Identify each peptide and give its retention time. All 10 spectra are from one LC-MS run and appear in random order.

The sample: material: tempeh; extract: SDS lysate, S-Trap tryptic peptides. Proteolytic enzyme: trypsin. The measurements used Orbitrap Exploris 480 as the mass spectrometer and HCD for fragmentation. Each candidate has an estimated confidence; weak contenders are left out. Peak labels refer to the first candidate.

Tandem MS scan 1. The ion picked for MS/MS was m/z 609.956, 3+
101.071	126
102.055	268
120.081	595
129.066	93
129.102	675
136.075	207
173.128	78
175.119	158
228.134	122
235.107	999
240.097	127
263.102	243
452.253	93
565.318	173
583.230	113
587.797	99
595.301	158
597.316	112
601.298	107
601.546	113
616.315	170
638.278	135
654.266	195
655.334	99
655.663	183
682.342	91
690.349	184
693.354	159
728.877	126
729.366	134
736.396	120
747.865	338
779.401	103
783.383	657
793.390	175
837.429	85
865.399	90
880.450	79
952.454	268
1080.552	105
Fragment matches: 102.055 is imm E, 120.081 is imm F, 175.119 is y1, 235.107 is a2, 263.102 is b2, 595.301 is y4, 597.316 is y9²⁺, 690.349 is y11²⁺, 747.865 is y12²⁺, 783.383 is y13²⁺, 837.429 is y6, 952.454 is y7, 1080.552 is y8
Likeliest peptide: DFADGELKDELFC[+57.0215]IR 99%
Elution time: 91.4 minutes

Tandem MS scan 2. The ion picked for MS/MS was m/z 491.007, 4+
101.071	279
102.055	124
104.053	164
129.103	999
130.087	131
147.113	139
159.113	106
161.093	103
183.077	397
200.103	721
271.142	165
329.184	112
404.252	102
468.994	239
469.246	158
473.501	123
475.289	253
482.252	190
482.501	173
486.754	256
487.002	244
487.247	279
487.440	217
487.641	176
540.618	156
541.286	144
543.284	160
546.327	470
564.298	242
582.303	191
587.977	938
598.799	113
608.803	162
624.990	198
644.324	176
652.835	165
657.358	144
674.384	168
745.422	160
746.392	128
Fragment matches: 101.071 is imm Q, 102.055 is imm E, 104.053 is imm M, 129.103 is y1-H2O, 130.087 is y1-NH3, 147.113 is y1, 183.077 is b2-NH3, 200.103 is b2, 271.142 is b3, 329.184 is y6-NH3²⁺, 404.252 is y3, 475.289 is y4, 486.754 is precursor-NH3⁴⁺, 487.002 is precursor-NH3⁴⁺+i, 540.618 is y14³⁺, 543.284 is b10²⁺, 546.327 is y5, 564.298 is y15³⁺, 587.977 is y16³⁺, 608.803 is b11²⁺, 644.324 is b12²⁺, 657.358 is y6-NH3, 674.384 is y6, 745.422 is y7
Likeliest peptide: AQAAKEKTQEMAQAAKEK 99%
Elution time: 31.7 minutes

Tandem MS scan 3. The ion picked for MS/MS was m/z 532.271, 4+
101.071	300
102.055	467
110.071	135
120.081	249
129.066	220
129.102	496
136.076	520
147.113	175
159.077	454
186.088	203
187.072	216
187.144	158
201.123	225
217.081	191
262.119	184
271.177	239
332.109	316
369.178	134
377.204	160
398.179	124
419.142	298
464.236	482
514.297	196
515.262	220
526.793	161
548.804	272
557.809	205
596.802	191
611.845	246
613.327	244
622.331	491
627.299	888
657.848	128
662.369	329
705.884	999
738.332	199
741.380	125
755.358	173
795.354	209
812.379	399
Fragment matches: 101.071 is imm Q, 102.055 is imm E, 129.066 is int(AG), 129.102 is y1-H2O, 136.076 is imm Y, 147.113 is y1, 159.077 is int(AS), 186.088 is int(GQ), 217.081 is int(SE), 369.178 is y6-H2O²⁺, 377.204 is y3, 398.179 is y7-NH3²⁺, 464.236 is y4, 514.297 is b9²⁺, 548.804 is b10-H2O²⁺, 557.809 is b10²⁺, 613.327 is b11-H2O²⁺, 622.331 is b11²⁺, 627.299 is y5, 657.848 is b12²⁺, 738.332 is y6-NH3, 741.380 is b14-H2O²⁺, 755.358 is y6, 795.354 is y7-NH3, 812.379 is y7
Likeliest peptide: TKEKLQDIASEAGQYSTEK 99%
Elution time: 49.2 minutes

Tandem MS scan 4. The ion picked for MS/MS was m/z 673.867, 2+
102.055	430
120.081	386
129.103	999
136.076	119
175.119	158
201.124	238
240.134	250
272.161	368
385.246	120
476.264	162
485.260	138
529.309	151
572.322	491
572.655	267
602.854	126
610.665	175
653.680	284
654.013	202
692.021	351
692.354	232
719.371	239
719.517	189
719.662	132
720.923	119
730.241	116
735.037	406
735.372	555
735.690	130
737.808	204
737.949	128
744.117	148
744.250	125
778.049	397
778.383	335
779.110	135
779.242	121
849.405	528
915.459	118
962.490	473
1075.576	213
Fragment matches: 120.081 is imm F, 175.119 is y1, 272.161 is b3, 385.246 is b4, 476.264 is y4, 735.372 is y6, 849.405 is y7, 962.490 is y8, 1075.576 is y9
Likeliest peptide: TGLLLNC[+57.0215]VGPFR 99%
Elution time: 85.9 minutes

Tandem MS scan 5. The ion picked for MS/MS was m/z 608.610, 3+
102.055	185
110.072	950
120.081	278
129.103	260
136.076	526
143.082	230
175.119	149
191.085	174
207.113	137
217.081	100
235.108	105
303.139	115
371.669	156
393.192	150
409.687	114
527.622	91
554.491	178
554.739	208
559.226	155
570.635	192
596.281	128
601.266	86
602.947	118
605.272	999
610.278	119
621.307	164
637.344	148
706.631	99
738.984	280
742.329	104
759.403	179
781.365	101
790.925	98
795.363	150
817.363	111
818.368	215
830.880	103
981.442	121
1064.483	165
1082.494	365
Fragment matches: 102.055 is imm E, 110.072 is imm H, 120.081 is imm F, 136.076 is imm Y, 175.119 is y1, 207.113 is a2, 235.108 is b2, 303.139 is y5²⁺, 371.669 is y6²⁺, 393.192 is y3, 605.272 is y5, 610.278 is b11²⁺, 742.329 is y6, 781.365 is b7, 795.363 is y14²⁺, 830.880 is y15²⁺, 981.442 is b9, 1064.483 is b10-H2O, 1082.494 is b10
Likeliest peptide: YAFGRADEATHPDSMR 99%
Elution time: 43.6 minutes

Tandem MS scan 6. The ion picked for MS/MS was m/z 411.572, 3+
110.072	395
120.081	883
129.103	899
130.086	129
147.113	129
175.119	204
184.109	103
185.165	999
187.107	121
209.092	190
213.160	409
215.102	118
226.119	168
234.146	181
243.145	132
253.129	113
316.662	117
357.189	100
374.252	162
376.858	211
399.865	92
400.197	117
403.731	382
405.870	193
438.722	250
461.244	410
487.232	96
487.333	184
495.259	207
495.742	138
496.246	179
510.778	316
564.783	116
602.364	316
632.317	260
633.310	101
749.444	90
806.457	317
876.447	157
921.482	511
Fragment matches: 120.081 is imm F, 175.119 is y1, 185.165 is a2, 187.107 is int(VD-CO), 213.160 is b2, 215.102 is int(VD), 374.252 is y3, 403.731 is y7²⁺, 461.244 is y8²⁺, 487.333 is y4, 510.778 is y9²⁺, 602.364 is y5, 806.457 is y7, 921.482 is y8
Likeliest peptide: VLVDGFDIAKR 99%
Elution time: 63.9 minutes

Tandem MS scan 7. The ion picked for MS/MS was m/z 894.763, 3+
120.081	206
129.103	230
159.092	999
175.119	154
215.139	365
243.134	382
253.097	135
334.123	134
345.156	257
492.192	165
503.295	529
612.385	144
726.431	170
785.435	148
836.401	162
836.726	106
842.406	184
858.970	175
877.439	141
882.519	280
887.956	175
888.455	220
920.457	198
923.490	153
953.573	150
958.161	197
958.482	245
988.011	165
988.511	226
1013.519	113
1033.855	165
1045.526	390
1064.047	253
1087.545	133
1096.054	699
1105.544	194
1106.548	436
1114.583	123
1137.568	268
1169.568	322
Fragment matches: 120.081 is imm F, 159.092 is imm W, 175.119 is y1, 334.123 is int(WM[+15.9949]), 345.156 is b3, 492.192 is b4, 612.385 is y5, 726.431 is y6, 785.435 is y14²⁺, 858.970 is y15²⁺, 882.519 is y8, 923.490 is y16²⁺, 988.011 is y17²⁺, 988.511 is y17²⁺+i, 1013.519 is y18-CH4SO²⁺, 1045.526 is y18²⁺, 1064.047 is y19-CH4SO²⁺, 1087.545 is y19-NH3²⁺, 1096.054 is y19²⁺, 1137.568 is y20-CH4SO²⁺, 1169.568 is y20²⁺
Likeliest peptide: SAWM[+15.9949]TDEEFAREM[+15.9949]LAGVNPNLIR 99%
Elution time: 86.5 minutes

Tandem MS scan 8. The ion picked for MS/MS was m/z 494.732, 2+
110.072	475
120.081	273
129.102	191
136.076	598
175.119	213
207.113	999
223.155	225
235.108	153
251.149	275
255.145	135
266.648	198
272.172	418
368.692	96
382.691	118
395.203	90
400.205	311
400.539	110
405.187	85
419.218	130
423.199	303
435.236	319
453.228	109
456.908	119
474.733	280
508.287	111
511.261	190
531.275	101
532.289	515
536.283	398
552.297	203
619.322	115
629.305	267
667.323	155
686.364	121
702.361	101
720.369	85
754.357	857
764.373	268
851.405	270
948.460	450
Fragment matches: 120.081 is imm F, 175.119 is y1, 207.113 is a2, 235.108 is b2, 453.228 is y3, 552.297 is y4, 667.323 is y5, 754.357 is y6
Likeliest peptide: SFSDVMFR 98%
Elution time: 69.2 minutes

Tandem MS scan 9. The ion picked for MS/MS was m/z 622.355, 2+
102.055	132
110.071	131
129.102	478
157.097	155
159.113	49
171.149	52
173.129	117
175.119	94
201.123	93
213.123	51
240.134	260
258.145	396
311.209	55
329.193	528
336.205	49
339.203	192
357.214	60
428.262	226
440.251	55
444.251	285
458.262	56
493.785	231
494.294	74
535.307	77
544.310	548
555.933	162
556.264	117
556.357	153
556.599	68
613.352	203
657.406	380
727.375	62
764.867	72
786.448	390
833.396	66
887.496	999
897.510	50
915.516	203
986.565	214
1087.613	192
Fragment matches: 102.055 is imm E, 129.102 is a2, 157.097 is b2, 173.129 is int(VT-CO), 175.119 is y1, 201.123 is int(VT), 240.134 is b3-H2O, 258.145 is b3, 329.193 is y3, 339.203 is b4-H2O, 357.214 is b4, 428.262 is y4, 440.251 is b5-H2O, 444.251 is y8²⁺, 458.262 is b5, 493.785 is y9²⁺, 544.310 is y10²⁺, 556.357 is y5, 613.352 is precursor-H2O²⁺, 657.406 is y6, 786.448 is y7, 887.496 is y8, 897.510 is b9-H2O, 915.516 is b9, 986.565 is y9, 1087.613 is y10
Likeliest peptide: GVTVTETKVPGR 99%
Elution time: 40.7 minutes

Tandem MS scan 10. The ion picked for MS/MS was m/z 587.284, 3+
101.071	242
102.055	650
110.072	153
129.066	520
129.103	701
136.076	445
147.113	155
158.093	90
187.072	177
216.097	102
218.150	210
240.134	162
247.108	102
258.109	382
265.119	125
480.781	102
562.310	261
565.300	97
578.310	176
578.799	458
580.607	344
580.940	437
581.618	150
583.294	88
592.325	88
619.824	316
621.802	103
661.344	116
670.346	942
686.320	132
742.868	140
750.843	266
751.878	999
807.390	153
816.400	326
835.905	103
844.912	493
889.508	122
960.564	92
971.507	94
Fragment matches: 101.071 is a2, 102.055 is imm E, 129.066 is b2, 129.103 is y1-H2O, 136.076 is imm Y, 147.113 is y1, 187.072 is int(GE), 216.097 is int(SQ), 218.150 is y2, 247.108 is int(YT-H2O), 258.109 is b3, 265.119 is int(YT), 480.781 is y9²⁺, 562.310 is y10²⁺, 581.618 is precursor-NH3³⁺, 619.824 is y11²⁺, 661.344 is y12-H2O²⁺, 670.346 is y12²⁺, 742.868 is y13-H2O²⁺, 751.878 is y13²⁺, 816.400 is y14²⁺, 835.905 is y15-H2O²⁺, 844.912 is y15²⁺, 889.508 is y8
Likeliest peptide: AGEYTDYASQKAKEAK 90%
Elution time: 35.8 minutes